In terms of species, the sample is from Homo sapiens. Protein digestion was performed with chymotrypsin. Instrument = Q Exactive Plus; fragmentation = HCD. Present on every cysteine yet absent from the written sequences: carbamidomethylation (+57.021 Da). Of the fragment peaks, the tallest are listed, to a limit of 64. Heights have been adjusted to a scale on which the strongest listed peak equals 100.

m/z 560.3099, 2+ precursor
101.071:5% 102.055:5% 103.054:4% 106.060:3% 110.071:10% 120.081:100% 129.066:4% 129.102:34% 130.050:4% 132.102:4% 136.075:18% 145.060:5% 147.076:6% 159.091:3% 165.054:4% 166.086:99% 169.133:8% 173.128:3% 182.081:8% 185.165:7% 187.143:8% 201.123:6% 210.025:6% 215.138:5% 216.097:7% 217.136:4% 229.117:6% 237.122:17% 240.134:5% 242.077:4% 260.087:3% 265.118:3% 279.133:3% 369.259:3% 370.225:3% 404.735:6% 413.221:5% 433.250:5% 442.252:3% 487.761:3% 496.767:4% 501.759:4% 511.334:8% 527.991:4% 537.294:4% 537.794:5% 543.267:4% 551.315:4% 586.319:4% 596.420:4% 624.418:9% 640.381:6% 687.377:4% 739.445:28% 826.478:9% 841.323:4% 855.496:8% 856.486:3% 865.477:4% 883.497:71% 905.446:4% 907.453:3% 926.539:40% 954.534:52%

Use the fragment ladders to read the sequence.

Precursor m/z 560.3099 at 2+ works out to 1118.605 Da neutral mass.

Start at 19.018 (water plus a proton) and follow the y series from the C-terminus:
y1 166.086: +147.068 = F
y2 237.122: +71.036 = A
y? 907.453: +670.331 = an unread stretch
From the last y ion up to MH+: 212.16 = a gap, perhaps L/I + V

b-ion series, N-terminus onward, starting at 1.007 (a proton):
b? 369.259: +368.252 = an unread stretch
b? 511.334: +142.075 = a mass that would fit A + A
b? 624.418: +113.084 = L/I
b? 739.445: +115.027 = D
b? 826.478: +87.033 = S
b? 883.497: +57.019 = G
b? 954.534: +71.037 = A
Going from the last b ion to the whole peptide (MH+ minus water): 147.07 = F

Across the two ladders, b 369.259 to the complement of y 907.453: 156.09 = R

Combined: {212.16}R{142.075}LDSGAF. These steps give only the mass of each gap. L stands for leucine or isoleucine, which have the same mass.

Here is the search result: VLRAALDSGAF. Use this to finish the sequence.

The gap of 212.16 is VL, calculated 212.152.
The gap of 142.075 is AA, calculated 142.074.
Total: 1118.608 Da calculated, 1118.605 Da from the precursor.

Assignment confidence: 99%
Assignments: int(GA-CO) 101.071 | immonium F 120.081 | int(GA) 129.066 | int(SG) 145.060 | y1 166.086 | a2 185.165 | int(LD-CO) 201.123 | int(SGA) 216.097 | int(LD) 229.117 | y2 237.122 | int(DSG-H2O) 242.077 | int(DSG) 260.087 | b3 369.259 | b7 2+ 370.225 | b8-H2O 2+ 404.735 | b9-H2O 2+ 433.250 | b9 2+ 442.252 | b5 511.334 | a6 596.420 | b6 624.418 | b7 739.445 | b8 826.478 | b9 883.497 | y9 907.453 | a10 926.539 | b10 954.534